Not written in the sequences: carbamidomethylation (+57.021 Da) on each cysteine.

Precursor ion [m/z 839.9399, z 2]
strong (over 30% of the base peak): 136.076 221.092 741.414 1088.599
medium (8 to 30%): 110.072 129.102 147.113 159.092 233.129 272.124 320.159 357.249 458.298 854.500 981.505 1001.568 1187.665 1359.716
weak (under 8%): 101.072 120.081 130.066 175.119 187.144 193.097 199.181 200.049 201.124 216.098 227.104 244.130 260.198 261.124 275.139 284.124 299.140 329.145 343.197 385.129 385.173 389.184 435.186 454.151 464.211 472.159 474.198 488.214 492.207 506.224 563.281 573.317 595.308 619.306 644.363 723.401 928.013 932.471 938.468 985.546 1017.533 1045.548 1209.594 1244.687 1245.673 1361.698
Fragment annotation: 147.113 y1 +K, 260.198 y2 +L, 357.249 y3 +P, 458.298 y4 +T, 644.363 y6 +AD, 741.414 y7 +P, 854.500 y8 +I, 1001.568 y9 +F, 1088.599 y10 +S, 1187.665 y11 +V, 1244.687 y12 +G, 1359.716 y13 +N[+0.9840], 221.092 b2 +YG, 320.159 b3 +V, 435.186 b4 +N[+0.9840], 492.207 b5 +G, 938.468 b9, 129.102 y1-H2O, 723.401 y7-H2O, 474.198 b5-H2O, 193.097 a2, 464.211 a5, 244.130 int. GVS, 272.124 int. GVN[+0.9840], 284.124 int. PAD, 329.145 int. GVN[+0.9840]G, 385.173 int. PADT, 595.308 int. PADTPL, 120.081 immonium F, 136.076 immonium Y
Putative peptide: YGVN[+0.9840]GVSFIPADTPLK (confidence 0.99)
Theoretical neutral mass: 1677.8614 Da
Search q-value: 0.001
Protein match: Putative laccase (RchiOBHm_Chr6g0279531, A0A2P6PT18)
Order not fixed by the main ion series: Y1-G2, A11-D12

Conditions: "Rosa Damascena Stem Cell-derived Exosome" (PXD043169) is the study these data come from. Species sampled: Rosa x damascena. Recorded for this sample: material: stem cell-derived exosome; extract: SDS-PAGE in-gel tryptic digest. Digestion of the proteins employed trypsin. What were the spectra measured on? Q Exactive.